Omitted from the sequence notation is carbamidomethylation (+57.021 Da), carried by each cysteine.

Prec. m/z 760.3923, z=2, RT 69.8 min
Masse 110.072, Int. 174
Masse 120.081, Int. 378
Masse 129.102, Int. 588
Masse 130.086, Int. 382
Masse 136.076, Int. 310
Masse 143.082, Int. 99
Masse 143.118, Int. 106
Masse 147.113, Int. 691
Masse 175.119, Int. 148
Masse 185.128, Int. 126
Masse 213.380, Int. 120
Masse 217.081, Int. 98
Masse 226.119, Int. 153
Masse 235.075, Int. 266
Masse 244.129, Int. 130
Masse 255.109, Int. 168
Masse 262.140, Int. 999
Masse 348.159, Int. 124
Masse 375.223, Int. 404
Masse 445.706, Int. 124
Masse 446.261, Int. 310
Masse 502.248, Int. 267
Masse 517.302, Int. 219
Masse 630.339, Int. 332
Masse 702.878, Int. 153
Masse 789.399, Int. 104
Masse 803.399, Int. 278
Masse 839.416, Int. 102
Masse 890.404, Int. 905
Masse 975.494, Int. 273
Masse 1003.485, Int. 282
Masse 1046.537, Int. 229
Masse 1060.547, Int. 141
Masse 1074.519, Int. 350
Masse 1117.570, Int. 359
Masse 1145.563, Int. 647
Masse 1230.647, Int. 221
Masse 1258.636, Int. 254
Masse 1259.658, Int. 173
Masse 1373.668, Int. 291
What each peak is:
y(1)	147.113
y(2)	262.140
y(3)	375.223
y(4)	446.261
y(5)	517.302
y(13)²⁺	702.878
b(8)	890.404
b(8)²⁺	445.706
b(9)	1003.485
b(9)²⁺	502.248
b(10)	1074.519
b(11)	1145.563
b(12)	1258.636
b(13)	1373.668
y(1)-H2O	129.102
y(1)-NH3	130.086
y(2)-H2O	244.129
y(12)-H2O	1230.647
b(2)-NH3	255.109
a(9)	975.494
a(10)	1046.537
a(11)	1117.570
internal AA	143.082
internal IA	185.128
internal SE	217.081
Best candidate: DRLSASEMIAALN[+0.9840]K (prob. 0.99)
Modified residues: deamidation on N13
Chemical formula: C63H110N18O23S
Calculated mass: 1518.7712 Da
Matched intensity: 75%
Bond coverage: 7 of 13
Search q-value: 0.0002
Taxon: Dreissena polymorpha
Precursor neutral mass: 1518.770 Da
Order taken from the database: R2-M8

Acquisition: The biological material was derived from Dreissena polymorpha. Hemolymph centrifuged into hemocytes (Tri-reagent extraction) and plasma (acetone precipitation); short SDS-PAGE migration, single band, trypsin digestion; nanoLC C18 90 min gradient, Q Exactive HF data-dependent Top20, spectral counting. Protease used: trypsin. The mass spectrometer was Q Exactive HF.